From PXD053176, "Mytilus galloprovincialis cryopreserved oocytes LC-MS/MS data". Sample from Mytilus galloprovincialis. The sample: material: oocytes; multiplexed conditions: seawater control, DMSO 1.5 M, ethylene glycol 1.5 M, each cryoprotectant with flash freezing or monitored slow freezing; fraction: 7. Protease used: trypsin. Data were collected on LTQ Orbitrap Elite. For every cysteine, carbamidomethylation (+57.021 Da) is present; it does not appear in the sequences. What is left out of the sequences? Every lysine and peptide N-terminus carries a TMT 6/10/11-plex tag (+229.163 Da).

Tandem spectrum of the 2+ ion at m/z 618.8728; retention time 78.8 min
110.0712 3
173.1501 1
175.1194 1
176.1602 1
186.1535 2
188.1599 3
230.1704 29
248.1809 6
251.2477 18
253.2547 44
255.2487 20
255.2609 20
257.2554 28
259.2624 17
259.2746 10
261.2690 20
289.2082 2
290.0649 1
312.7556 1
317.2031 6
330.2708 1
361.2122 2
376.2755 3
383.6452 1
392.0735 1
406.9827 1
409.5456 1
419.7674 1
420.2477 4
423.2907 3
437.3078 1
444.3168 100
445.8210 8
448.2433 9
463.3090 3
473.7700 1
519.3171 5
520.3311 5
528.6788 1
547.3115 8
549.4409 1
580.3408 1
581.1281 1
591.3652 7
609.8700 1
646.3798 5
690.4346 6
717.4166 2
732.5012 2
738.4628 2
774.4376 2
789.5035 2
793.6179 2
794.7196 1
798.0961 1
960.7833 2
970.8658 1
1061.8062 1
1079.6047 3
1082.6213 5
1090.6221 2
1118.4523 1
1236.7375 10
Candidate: SMVVAGSK 0.99
Elemental formula: C48[13C]8H99N11[15N]2O15S | Mass error: -0.2 ppm | Bonds covered: 7 of 7 | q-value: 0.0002 | From protein: DNA-directed RNA polymerase subunit (MGAL_10B044022, A0A8B6E6U3) | Position in protein: 580-587 | Species: Mytilus galloprovincialis | Residues whose order the peaks leave open: none
Fragment assignments:
110.0712 3 ?
173.1501 1 ?
175.1194 1 ?
176.1602 1 ?
186.1535 2 ?
188.1599 3 ?
230.1704 29 intact tag
248.1809 6 ?
251.2477 18 ?
253.2547 44 ?
255.2487 20 ?
255.2609 20 ?
257.2554 28 ?
259.2624 17 ?
259.2746 10 ?
261.2690 20 ?
289.2082 2 a1
290.0649 1 ?
312.7556 1 ?
317.2031 6 b1
330.2708 1 ?
361.2122 2 ?
376.2755 3 y1
383.6452 1 ?
392.0735 1 ?
406.9827 1 ?
409.5456 1 ?
419.7674 1 ?
420.2477 4 a2
423.2907 3 ?
437.3078 1 ?
444.3168 100 ?
445.8210 8 ?
448.2433 9 b2
463.3090 3 y2
473.7700 1 ?
519.3171 5 a3
520.3311 5 y3
528.6788 1 ?
547.3115 8 b3
549.4409 1 ?
580.3408 1 ?
581.1281 1 ?
591.3652 7 y4
609.8700 1 precursor-H2O++
646.3798 5 b4
690.4346 6 y5
717.4166 2 b5
732.5012 2 ?
738.4628 2 ?
774.4376 2 b6
789.5035 2 y6
793.6179 2 ?
794.7196 1 ?
798.0961 1 ?
960.7833 2 ?
970.8658 1 ?
1061.8062 1 ?
1079.6047 3 ?
1082.6213 5 ?
1090.6221 2 ?
1118.4523 1 ?
1236.7375 10 precursor